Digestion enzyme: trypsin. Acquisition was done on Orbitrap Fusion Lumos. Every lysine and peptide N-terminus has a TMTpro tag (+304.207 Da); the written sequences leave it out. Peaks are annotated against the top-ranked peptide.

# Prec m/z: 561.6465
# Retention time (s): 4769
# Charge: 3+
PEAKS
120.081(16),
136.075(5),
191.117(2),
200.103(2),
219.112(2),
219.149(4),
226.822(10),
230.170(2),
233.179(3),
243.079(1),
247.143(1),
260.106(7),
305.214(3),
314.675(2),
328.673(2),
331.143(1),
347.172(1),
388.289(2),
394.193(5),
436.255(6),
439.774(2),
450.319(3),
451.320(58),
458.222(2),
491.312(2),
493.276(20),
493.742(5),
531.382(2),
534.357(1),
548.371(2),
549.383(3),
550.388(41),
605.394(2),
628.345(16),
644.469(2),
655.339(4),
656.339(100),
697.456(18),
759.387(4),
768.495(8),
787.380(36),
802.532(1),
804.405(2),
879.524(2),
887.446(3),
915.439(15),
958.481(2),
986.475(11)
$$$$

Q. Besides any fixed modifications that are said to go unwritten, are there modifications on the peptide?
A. No, nothing to report.

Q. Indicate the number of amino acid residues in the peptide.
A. Peptide length = 9 residues.

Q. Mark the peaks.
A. y1+ = 451.320, y2+ = 550.388, y3+ = 697.456, y4+ = 768.495, b1+ = 436.255, b2+ = 493.276, b3+ = 656.339, b4+ = 787.380, b5+ = 915.439, b6+ = 986.475, y5-NH3+ = 879.524, a3+ = 628.345, a4+ = 759.387, a5+ = 887.446, a6+ = 958.481, int. AF-CO = 191.117, int. QA = 200.103, int. AF = 219.112, int. FV-CO = 219.149, int. FV = 247.143, int. MQ = 260.106, int. MQA = 331.143, int. QAF = 347.172, imm F = 120.081, imm Y = 136.075, tag ion = 305.214

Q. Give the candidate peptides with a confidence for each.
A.
1) MGYMQAFVK	0.99

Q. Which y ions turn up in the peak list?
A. y1, y2, y3 and y4.

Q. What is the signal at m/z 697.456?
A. Peak at m/z 697.456, assigned y3+: the last 3 residues (FVK), charge 1+.

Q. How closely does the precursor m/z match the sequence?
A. Error -0.3 ppm vs. calculated m/z 561.6466.

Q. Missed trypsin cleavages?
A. No missed sites.